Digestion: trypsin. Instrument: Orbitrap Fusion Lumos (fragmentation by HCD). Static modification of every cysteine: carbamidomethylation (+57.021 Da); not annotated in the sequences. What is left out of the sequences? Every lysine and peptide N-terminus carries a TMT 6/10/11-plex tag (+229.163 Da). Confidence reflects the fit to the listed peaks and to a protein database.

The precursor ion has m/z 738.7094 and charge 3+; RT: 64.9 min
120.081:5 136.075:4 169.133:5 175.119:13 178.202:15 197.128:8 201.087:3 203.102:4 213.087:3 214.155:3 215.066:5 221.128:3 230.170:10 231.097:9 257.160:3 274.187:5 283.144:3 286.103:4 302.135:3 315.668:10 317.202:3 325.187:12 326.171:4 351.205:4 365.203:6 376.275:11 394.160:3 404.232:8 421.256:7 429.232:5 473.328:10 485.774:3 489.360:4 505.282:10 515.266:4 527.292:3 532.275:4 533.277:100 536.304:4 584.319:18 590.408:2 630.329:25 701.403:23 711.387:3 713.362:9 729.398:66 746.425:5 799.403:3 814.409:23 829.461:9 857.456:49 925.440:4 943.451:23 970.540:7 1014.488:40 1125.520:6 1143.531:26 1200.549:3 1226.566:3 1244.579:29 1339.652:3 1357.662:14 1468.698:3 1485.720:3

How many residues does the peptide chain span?
Residues: 17.

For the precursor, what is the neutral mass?
Evaluating 3 × (m/z − 1.00728) gives 2213.106 Da.

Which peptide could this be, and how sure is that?
SSEPVQLTEAETEYFVR
Confidence: 99%

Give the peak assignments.
175.119  y1
274.187  y2
421.256  y3
584.319  y4
713.362  y5
814.409  y6
943.451  y7
1014.488  y8
1143.531  y9
1244.579  y10
1357.662  y11
1485.720  y12
317.202  b1
404.232  b2
533.277  b3
630.329  b4
729.398  b5
857.456  b6
970.540  b7
257.160  y2-NH3
925.440  y7-H2O
1125.520  y9-H2O
1226.566  y10-H2O
1339.652  y11-H2O
1468.698  y12-NH3
515.266  b3-H2O
711.387  b5-H2O
505.282  a3
701.403  a5
829.461  a6
169.133  internal PV-CO
197.128  internal PV
201.087  internal EA
203.102  internal TE-CO
213.087  internal TE-H2O
231.097  internal TE
302.135  internal TEA
325.187  internal PVQ
326.171  internal EPV
394.160  internal TEY
120.081  immonium F
136.075  immonium Y
230.170  tag ion

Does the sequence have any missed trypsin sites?
Zero.

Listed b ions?
b1, b2, b3, b4, b5, b6 and b7.

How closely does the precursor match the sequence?
The theoretical value, m/z 738.7091, yields a relative error of +0.4 ppm.

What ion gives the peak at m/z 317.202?
m/z 317.202 = b1; the first residue (S), charge 1+.